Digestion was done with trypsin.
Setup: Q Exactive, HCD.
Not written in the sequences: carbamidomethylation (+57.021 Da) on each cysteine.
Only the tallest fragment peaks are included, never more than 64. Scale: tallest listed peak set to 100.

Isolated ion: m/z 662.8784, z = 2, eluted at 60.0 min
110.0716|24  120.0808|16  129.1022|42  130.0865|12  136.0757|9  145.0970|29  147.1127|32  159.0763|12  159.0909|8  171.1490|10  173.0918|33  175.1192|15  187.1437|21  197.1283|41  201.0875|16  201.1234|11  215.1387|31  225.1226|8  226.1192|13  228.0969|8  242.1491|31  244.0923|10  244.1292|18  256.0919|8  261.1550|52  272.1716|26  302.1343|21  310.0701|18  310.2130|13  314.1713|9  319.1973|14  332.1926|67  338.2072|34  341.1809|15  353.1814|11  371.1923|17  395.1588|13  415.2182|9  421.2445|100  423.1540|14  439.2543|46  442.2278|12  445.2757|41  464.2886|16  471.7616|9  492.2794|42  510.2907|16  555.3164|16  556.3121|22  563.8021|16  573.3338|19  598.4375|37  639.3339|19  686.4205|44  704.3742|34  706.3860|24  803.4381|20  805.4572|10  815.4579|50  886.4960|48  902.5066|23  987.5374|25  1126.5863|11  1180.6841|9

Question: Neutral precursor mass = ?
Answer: Neutral mass = 2 × (m/z − 1.00728) = 1323.742 Da.

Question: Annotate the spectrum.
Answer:
147.1127,y1+
261.1550,y2+
332.1926,y3+
445.2757,y4+
573.3338,y5+
686.4205,y6+
815.4579,y7+
886.4960,y8+
987.5374,y9+
225.1226,b2+
338.2072,b3+
439.2543,b4+
510.2907,b5+
639.3339,b6+
129.1022,y1-H2O+
130.0865,y1-NH3+
244.1292,y2-NH3+
556.3121,y5-NH3+
421.2445,b4-H2O+
492.2794,b5-H2O+
197.1283,a2+
310.2130,a3+
145.0970,internal-TA-CO
173.0918,internal-TA
187.1437,internal-LT-CO
201.0875,internal-AE
215.1387,internal-LT
242.1491,internal-LQ
302.1343,internal-TAE
314.1713,internal-AEL
353.1814,internal-ELQ-H2O
371.1923,internal-ELQ
415.2182,internal-LTAE
442.2278,internal-AELQ

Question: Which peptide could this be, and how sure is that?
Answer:
1. [Gln->pyro-Glu]-QLLTAELQIANK: 0.99

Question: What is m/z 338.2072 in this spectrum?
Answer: That peak, m/z 338.2072, is b3+: the first 3 residues (QLL), charge 1+.